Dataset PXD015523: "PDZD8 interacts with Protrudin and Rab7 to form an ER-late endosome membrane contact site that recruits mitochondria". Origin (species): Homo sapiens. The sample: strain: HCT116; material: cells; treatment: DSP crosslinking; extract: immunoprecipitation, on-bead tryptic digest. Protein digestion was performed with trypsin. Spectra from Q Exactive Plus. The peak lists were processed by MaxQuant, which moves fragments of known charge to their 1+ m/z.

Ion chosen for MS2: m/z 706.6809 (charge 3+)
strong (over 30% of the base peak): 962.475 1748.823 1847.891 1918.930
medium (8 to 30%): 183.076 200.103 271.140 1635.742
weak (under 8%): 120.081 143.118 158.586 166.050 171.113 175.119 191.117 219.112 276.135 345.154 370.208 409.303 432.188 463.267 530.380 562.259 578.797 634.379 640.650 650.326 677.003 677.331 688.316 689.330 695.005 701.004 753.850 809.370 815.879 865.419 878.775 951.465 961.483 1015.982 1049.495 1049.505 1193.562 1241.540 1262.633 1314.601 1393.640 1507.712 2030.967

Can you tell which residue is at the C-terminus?
The residue is arginine (R).

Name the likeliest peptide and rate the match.
AQAVLEEDHYGMEDVKKR, 99%

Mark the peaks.
143.118 (int AV-CO), 171.113 (int AV), 175.119 (y1), 183.076 (b2-NH3), 200.103 (b2), 271.140 (b3), 370.208 (b4), 530.380 (y4), 689.330 (y11(2+)), 701.004 (parent-NH3(3+)), 753.850 (y12(2+)), 809.370 (y13-H2O(2+)), 1262.633 (y10), 1635.742 (y13), 1748.823 (y14), 1847.891 (y15), 1918.930 (y16)

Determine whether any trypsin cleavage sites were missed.
The enzyme failed to cut after K16 and K17, giving a count of 2.

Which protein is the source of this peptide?
Lon protease homolog, mitochondrial (LONP1, P36776), residues 483 to 500.

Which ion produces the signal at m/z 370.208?
m/z 370.208 = b4; the first 4 residues (AQAV), charge 1+.